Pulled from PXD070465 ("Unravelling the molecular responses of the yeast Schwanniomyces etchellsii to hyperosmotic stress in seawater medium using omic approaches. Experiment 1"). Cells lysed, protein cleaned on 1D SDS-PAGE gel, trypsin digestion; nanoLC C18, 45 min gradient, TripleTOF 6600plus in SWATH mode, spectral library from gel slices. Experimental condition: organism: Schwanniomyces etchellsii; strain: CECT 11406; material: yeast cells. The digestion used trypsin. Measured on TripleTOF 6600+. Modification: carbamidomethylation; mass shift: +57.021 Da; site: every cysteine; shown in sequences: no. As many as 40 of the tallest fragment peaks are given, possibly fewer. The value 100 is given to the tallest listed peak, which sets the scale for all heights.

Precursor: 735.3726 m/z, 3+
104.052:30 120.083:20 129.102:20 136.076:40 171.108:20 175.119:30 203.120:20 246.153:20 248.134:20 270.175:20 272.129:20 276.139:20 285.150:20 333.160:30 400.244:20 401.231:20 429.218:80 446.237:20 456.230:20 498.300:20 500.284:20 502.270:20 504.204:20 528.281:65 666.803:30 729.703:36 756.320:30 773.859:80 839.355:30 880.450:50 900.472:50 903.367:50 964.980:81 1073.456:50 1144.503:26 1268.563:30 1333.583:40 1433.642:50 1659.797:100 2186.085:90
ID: QFGLVILTTSAGIM[Oxidation]DHEEAR
How sure: confident
Formula: C95H154N26O32S
Calculated mass: 2203.0943 Da
Error: +0.7 ppm
Share of listed intensity explained: 58%
Ion assignments:
104.052 30 immonium M
120.083 20 immonium F
129.102 20 none
136.076 40 none
171.108 20 none
175.119 30 y1
203.120 20 none
246.153 20 y2
248.134 20 none
270.175 20 none
272.129 20 none
276.139 20 b2
285.150 20 none
333.160 30 b3
400.244 20 none
401.231 20 none
429.218 80 b4-NH3
446.237 20 b4
456.230 20 none
498.300 20 none
500.284 20 none
502.270 20 none
504.204 20 none
528.281 65 b5-NH3
666.803 30 y12++
729.703 36 precursor-NH3+++
756.320 30 y6
773.859 80 y14++
839.355 30 none
880.450 50 none
900.472 50 none
903.367 50 y7
964.980 81 y18++
1073.456 50 y9
1144.503 26 y10
1268.563 30 none
1333.583 40 none
1433.642 50 y13
1659.797 100 y15
2186.085 90 none